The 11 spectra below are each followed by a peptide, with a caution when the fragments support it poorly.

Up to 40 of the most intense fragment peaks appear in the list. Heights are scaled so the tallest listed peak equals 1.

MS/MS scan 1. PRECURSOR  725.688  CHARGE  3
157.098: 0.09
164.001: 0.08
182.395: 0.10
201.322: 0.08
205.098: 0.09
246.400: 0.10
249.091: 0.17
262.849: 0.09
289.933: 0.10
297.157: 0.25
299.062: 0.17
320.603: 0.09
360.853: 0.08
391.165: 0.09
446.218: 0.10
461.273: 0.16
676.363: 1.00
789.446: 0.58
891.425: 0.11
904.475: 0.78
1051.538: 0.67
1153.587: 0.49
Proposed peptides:
* TM(ox)KENLASMTFDLSQGKEK with an M+1 precursor (confidence 90%)
Assignments: 676.363 is y6, 904.475 is y8, 1051.538 is y9, 789.446 is y7, 249.091 is b2, 461.273 is y4, 891.425 is b8, 446.218 is b8^2, 391.165 is int(ASMT)

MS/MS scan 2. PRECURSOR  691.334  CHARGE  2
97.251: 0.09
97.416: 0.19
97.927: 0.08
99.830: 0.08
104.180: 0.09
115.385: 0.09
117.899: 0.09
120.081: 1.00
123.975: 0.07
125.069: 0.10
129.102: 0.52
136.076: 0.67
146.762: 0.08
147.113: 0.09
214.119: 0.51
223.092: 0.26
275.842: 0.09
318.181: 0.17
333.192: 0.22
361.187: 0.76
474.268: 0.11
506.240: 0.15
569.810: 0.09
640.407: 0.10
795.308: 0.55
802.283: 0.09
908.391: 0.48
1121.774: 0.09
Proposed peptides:
* (carb)-LGFLIC(cam)EAC(cam)GAK (confidence 85%)
Assignments: 120.081 is imm. F, 361.187 is b3, 795.308 is y7, 129.102 is a1, 214.119 is b2, 908.391 is y8, 333.192 is a3, 318.181 is int(GFL), 506.240 is y5, 474.268 is b4, 147.113 is y1

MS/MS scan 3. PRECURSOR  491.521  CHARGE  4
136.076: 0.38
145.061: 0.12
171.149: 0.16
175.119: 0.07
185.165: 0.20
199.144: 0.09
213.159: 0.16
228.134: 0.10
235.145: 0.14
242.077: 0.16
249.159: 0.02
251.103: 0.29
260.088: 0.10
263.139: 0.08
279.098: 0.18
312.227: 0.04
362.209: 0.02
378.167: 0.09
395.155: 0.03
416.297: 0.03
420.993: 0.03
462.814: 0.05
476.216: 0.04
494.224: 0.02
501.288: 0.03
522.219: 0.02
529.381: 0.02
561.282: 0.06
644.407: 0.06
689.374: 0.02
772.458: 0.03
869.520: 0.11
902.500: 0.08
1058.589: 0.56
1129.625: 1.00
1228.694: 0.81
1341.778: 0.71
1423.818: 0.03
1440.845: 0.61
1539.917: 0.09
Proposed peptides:
* GSDYVVLVAGVGRKPGMTR with an M+1 precursor (confidence 99%)
Assignments: 1129.625 is y11, 1228.694 is y12, 1341.778 is y13, 1440.845 is y14, 1058.589 is y10, 136.076 is imm. Y, 251.103 is int(DY-CO), 185.165 is int(VL-CO), 279.098 is int(DY), 171.149 is int(VV-CO), 242.077 is b3-H2O, 213.159 is int(VL), 235.145 is int(YV-CO), 145.061 is b2, 260.088 is b3, 228.134 is int(VAG), 378.167 is int(DYV), 199.144 is int(VV), 1539.917 is y15, 902.500 is y8, 263.139 is int(YV), 175.119 is y1, 561.282 is y5, 312.227 is int(VVL), 1423.818 is y14-NH3, 501.288 is y9^2, 362.209 is int(YVV), 689.374 is y6, 522.219 is b5, 494.224 is a5

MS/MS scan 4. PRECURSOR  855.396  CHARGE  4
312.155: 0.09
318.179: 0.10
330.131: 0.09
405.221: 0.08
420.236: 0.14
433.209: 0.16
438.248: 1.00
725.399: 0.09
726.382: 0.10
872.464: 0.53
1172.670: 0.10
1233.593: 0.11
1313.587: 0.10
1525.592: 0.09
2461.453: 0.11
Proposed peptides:
* GFIDLTFSPMDMEKLANNC(cam)DM(ox)VFTSVPHGK with an M+1 precursor (confidence 35%)
* GFIDLTFSPM(ox)DMEKLANNC(cam)DMVFTSVPHGK with an M+1 precursor (confidence 10%)
* GFIDLTFSPMDM(ox)EKLANNC(cam)DMVFTSVPHGK with an M+1 precursor (confidence 10%)
Assignments (best match): 438.248 is y4, 872.464 is y8, 433.209 is b4, 420.236 is y4-H2O, 1233.593 is y11, 318.179 is b3, 725.399 is y7

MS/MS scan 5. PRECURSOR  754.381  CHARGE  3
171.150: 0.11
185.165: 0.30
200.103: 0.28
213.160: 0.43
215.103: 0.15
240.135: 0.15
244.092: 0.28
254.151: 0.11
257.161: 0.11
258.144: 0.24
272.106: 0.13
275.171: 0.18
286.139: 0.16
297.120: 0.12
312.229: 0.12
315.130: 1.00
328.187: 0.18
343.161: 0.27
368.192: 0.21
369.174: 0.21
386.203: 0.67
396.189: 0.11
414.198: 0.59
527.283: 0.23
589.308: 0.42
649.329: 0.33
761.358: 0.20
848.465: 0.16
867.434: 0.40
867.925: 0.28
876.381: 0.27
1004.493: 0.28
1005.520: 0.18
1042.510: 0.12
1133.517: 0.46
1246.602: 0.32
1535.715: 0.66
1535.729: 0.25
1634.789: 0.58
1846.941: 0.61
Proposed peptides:
* AGADVIVVGTMIEKDGDWQQK with an M+1 precursor (confidence 99%)
Assignments: 315.130 is b4, 386.203 is y3-NH3, 1535.715 is y13, 1846.941 is y16, 414.198 is b5, 1634.789 is y14, 1133.517 is y9, 213.160 is int(VI), 589.308 is y4, 867.434 is y15^2, 1246.602 is y10, 185.165 is int(VI-CO), 244.092 is int(GAD), 200.103 is b3, 876.381 is y7, 343.161 is int(GADV), 258.144 is y2-NH3, 527.283 is b6, 761.358 is y6, 275.171 is y2, 328.187 is int(DVI), 286.139 is int(ADV), 215.103 is int(DV), 297.120 is b4-H2O, 312.229 is int(VIV), 257.161 is y2-H2O, 396.189 is b5-H2O

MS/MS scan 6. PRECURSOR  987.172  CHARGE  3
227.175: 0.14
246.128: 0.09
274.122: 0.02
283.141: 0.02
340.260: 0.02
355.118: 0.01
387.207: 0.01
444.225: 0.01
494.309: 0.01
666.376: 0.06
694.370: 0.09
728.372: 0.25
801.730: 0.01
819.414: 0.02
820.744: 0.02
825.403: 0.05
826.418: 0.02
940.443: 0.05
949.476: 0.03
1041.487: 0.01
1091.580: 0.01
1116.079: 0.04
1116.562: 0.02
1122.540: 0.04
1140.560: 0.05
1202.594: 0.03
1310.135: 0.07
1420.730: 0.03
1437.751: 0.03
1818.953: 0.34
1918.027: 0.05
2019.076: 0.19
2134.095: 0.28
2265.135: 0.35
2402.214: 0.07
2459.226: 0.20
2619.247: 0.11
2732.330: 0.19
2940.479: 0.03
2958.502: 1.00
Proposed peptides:
* ILLC(cam)GHMDTVPGQVPVRIEDGYLYGR with an M+1 precursor (confidence 90%)
Assignments: 2958.502 is precursor, 2265.135 is y20, 1818.953 is y16, 2134.095 is y19, 728.372 is y6, 2459.226 is y22, 2019.076 is y18, 2732.330 is y24, 227.175 is b2, 2619.247 is y23, 246.128 is int(LC(cam)-CO), 694.370 is b6, 1310.135 is y23^2, 2402.214 is y21, 666.376 is a6, 1140.560 is b10, 1918.027 is y17, 940.443 is b8, 825.403 is b7, 1122.540 is b10-H2O, 1116.079 is b20^2, 1420.730 is y12-NH3, 1437.751 is y12, 340.260 is b3, 283.141 is int(PGQ), 274.122 is int(LC(cam)), 355.118 is int(C(cam)GH), 387.207 is int(LLC(cam)), 444.225 is int(LLC(cam)G), 1041.487 is b9

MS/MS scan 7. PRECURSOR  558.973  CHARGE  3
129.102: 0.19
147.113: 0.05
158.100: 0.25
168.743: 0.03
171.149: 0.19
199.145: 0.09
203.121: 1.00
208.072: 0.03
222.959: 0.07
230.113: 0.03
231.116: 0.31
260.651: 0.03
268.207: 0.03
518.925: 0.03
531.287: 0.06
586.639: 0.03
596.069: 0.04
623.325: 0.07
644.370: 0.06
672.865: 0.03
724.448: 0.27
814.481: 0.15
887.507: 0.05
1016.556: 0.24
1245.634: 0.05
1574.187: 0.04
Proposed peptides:
* MVVVTQEYPRPVQK with an M+1 precursor (confidence 99%)
Assignments: 203.121 is a2, 231.116 is b2, 724.448 is y6, 1016.556 is y8, 129.102 is y1-H2O, 171.149 is int(VV-CO), 199.145 is int(VV), 623.325 is y10^2, 147.113 is y1, 887.507 is y7, 672.865 is y11^2, 230.113 is int(TQ)

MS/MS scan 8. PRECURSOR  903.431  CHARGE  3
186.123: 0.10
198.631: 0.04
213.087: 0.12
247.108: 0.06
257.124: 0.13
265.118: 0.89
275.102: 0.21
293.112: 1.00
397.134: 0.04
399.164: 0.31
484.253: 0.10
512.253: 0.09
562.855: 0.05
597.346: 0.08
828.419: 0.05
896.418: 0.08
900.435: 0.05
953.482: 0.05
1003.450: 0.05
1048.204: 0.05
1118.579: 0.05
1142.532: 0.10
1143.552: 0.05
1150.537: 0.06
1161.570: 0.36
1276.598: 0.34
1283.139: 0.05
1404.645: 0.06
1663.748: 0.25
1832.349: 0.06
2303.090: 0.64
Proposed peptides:
* EYLPDWLKGMAQN(deam)GESYQFFRK (confidence 90%)
Assignments: 293.112 is b2, 265.118 is a2, 2303.090 is y19, 1161.570 is y9, 1276.598 is y10, 399.164 is int(PDW), 1663.748 is y14, 275.102 is b2-H2O, 213.087 is int(PD), 186.123 is int(KG), 512.253 is int(LPDW), 896.418 is y15^2, 597.346 is y4, 1404.645 is y11, 1143.552 is y9-H2O

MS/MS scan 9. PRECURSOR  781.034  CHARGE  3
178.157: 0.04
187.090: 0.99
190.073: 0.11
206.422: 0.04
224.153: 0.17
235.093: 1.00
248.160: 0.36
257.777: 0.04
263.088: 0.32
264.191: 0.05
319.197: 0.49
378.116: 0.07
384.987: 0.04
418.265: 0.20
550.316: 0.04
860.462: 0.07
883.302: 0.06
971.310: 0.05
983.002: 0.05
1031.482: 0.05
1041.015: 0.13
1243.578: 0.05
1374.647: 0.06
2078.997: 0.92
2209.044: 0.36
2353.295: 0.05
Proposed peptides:
* MMDDESAIRELVDTWMVATK (confidence 90%)
Assignments: 235.093 is a2, 2078.997 is y18, 319.197 is y3, 248.160 is y2, 263.088 is b2, 418.265 is y4, 378.116 is b3, 860.462 is y15^2

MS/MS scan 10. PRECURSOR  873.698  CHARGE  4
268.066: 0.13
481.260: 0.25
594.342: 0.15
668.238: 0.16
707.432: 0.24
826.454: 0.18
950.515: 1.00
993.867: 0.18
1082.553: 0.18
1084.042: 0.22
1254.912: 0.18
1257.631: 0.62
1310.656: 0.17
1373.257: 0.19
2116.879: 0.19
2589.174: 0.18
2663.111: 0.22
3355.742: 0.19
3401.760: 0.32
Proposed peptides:
* HVMILLGEGMVENGMIDPIAIWADHAALAGFAK with an M+1 precursor (confidence 55%)
Assignments: 950.515 is b9, 1257.631 is y12, 481.260 is b4, 707.432 is b6, 826.454 is y16^2, 1082.553 is y21-H2O^2, 594.342 is b5

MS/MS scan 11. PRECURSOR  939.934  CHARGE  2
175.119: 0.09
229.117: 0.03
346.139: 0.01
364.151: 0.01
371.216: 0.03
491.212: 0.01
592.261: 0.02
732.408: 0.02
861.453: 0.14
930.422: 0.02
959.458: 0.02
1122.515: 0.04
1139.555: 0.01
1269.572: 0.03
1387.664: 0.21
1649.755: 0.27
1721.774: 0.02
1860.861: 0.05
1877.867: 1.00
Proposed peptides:
* LDFDTFYDESGSIGRR with an M+1 precursor (confidence 90%)
Assignments: 1877.867 is precursor, 1649.755 is y14, 1387.664 is y12, 861.453 is y8, 175.119 is y1, 1122.515 is y10-NH3, 371.216 is y3-NH3, 229.117 is b2, 1269.572 is y11-NH3, 959.458 is y9-NH3, 592.261 is b5, 930.422 is precursor-H2O^2, 732.408 is y7, 491.212 is b4, 1139.555 is y10, 364.151 is int(FDT), 346.139 is int(FDT-H2O)

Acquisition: Organism(s): Nitrososphaera viennensis EN76. Digestion was done with trypsin. Instrument | Q Exactive Plus. Charge deconvolution was applied to those fragments whose charge was readable.